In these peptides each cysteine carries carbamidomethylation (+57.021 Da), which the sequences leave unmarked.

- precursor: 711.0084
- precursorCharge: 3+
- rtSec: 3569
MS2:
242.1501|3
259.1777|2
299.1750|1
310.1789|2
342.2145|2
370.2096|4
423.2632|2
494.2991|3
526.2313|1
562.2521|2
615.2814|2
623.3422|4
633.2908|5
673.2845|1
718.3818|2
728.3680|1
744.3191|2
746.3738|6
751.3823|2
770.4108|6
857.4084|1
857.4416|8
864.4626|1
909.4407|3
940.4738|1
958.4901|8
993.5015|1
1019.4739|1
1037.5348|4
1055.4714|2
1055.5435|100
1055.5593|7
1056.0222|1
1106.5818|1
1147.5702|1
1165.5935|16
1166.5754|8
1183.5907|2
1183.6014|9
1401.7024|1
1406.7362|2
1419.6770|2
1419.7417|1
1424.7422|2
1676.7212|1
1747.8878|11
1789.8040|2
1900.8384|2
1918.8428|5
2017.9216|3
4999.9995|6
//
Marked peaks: y16 = 1676.72 | y17 = 1789.80 | y18 = 1918.84 | y19 = 2017.92 | y10-H2O = 958.49 | y18-H2O = 1900.84 | b6-H2O = 623.34
Call: IVEIDAHCGCAMSGLIADAK
How sure: 0.60
Neutral mass: 2130.003 Da

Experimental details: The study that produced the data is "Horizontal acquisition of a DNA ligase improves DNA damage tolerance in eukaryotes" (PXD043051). The origin of the sample is Adineta vaga. Sample conditions: material: whole animal soluble protein extract. Digestion: trypsin. The instrument used was timsTOF Pro.